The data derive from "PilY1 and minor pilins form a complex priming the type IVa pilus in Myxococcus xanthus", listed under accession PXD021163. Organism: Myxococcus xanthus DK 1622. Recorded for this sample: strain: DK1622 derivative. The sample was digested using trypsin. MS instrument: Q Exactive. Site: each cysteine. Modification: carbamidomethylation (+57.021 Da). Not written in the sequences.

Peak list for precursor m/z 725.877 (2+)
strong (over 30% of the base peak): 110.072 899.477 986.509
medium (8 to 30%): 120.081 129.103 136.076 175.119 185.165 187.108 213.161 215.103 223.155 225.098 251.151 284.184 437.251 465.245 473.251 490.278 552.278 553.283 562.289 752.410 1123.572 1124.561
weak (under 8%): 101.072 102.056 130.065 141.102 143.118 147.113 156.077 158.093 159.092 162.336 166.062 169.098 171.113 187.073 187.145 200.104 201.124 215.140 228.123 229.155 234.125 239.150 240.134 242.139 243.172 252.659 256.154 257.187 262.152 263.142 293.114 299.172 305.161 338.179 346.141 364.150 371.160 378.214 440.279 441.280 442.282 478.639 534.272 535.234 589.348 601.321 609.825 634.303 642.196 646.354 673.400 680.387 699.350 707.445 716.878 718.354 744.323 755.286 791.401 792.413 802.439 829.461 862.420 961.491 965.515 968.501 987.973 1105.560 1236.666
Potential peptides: {"DVLHSFYVPAFR": 0.80, "DVIHSFYVPAFR": 0.15}
I/L variants: identical fragment masses.
Matched peaks, assuming the first: 110.072 = immonium H, 120.081 = immonium F, 136.076 = immonium Y, 141.102 = internal PA-CO, 158.093 = y1-NH3, 169.098 = internal PA, 175.119 = y1, 185.165 = internal VL-CO, 187.108 = a2, 213.161 = internal VL, 215.103 = b2, 223.155 = internal LH-CO, 225.098 = internal HS, 251.151 = internal LH, 263.142 = internal YV, 305.161 = y2-NH3, 437.251 = a4, 465.245 = b4, 473.251 = y4-NH3, 490.278 = y4, 534.272 = b5-H2O, 535.234 = internal HSFY, 552.278 = b5, 553.283 = y9-H2O++, 562.289 = y9++, 589.348 = y5, 609.825 = y10-H2O++, 699.350 = b6, 716.878 = precursor-H2O++, 752.410 = y6, 862.420 = b7, 899.477 = y7, 961.491 = b8, 968.501 = y8-H2O, 986.509 = y8, 1105.560 = y9-H2O, 1123.572 = y9, 1236.666 = y10